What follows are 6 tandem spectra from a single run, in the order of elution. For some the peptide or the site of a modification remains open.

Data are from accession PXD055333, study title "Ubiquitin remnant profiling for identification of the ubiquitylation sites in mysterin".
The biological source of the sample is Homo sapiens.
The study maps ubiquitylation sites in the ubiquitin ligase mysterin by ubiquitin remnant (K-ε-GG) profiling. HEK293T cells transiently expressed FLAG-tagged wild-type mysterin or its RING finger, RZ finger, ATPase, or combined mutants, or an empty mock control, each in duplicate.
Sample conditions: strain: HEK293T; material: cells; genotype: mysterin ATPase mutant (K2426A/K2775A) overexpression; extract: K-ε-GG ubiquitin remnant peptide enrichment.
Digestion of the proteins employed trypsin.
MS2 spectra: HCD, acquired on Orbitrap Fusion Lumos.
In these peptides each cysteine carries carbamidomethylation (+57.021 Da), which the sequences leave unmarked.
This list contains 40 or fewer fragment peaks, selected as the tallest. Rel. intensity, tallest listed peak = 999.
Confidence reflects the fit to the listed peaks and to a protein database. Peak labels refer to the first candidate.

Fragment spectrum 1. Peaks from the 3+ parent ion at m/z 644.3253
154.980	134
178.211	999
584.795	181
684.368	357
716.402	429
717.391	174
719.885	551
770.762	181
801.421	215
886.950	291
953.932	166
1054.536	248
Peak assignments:
719.885  y12++
716.402  y5+
684.368  y11++
886.950  y15++
1054.536  y8+
801.421  y13++
First choice: ASGNYATVISHNPETK[GG]K - 55%; alternatively ASGNYATVISHNPETKK[GG] - 35%
The doubt is over which residue is modified.

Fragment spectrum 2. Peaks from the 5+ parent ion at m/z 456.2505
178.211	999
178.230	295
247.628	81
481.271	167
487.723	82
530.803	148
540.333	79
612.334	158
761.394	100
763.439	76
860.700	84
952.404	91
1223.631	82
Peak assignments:
481.271  y7++
612.334  y9++
530.803  y8++
763.439  b7+
First choice: LTLHGLQQYYVK[GG]LKDSEK - 40%; alternatively LTLHGLQQYYVKLK[GG]DSEK - 10%; alternatively LTLHGLQQYYVKLKDSEK[GG] - 5%
The doubt is over which residue is modified.

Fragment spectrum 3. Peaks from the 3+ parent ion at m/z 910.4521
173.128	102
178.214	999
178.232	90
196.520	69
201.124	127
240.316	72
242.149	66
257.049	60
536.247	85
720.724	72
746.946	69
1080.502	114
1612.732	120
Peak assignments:
201.124  b2+
1612.732  y13+
1080.502  y8+
173.128  a2+
536.247  y4+
First choice: TVLQTQALYVGCAMLSSQK[GG]TQCK - 60%

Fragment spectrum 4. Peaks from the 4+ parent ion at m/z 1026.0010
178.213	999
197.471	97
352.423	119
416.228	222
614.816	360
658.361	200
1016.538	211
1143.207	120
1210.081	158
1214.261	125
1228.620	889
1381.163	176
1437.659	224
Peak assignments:
1228.620  y12+
614.816  y12++
416.228  y4+
1016.538  y10+
658.361  y6+
First choice: ACYLSINPQK[GG]DETLETEKAQYYLPDGSTIEIGPSR - 30%; alternatively ACYLSINPQKDETLETEK[GG]AQYYLPDGSTIEIGPSR - 30%
The doubt is over which residue is modified.

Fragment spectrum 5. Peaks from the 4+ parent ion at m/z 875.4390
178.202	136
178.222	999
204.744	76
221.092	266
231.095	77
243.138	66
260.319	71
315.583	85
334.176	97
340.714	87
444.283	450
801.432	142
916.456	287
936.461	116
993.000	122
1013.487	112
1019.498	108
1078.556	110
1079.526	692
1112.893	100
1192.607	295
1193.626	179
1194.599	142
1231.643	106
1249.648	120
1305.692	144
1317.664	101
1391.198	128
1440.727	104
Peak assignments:
1079.526  y9+
444.283  y4+
1192.607  y10+
916.456  y8+
221.092  b2+
1305.692  y11+
801.432  y7+
993.000  y17++
334.176  b3+
First choice: YGLEGTVFFEEK[GG]DKPNPQLIYDDEIPSLK - 55%; alternatively YGLEGTVFFEEKDK[GG]PNPQLIYDDEIPSLK - 35%
The doubt is over which residue is modified.

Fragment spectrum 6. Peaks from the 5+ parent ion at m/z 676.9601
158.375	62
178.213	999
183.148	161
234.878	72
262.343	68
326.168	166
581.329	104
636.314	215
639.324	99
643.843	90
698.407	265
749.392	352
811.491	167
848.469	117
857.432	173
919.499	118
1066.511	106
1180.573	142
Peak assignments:
749.392  y6+
698.407  b6+
636.314  y5+
857.432  y23+++
811.491  b7+
326.168  int. PLD
1180.573  y21++
919.499  y8+
848.469  y7+
1066.511  y19++
639.324  y17+++
First choice: EKDILVLPLDLTDTGSHEAATK[GG]AVLQEFGR - 90%
Matched intensity: 55% | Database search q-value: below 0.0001 | Residues whose order the peaks leave open: E1-V6, P8-L9, D10-L11, T12-D13, T14-K22, Q26-R30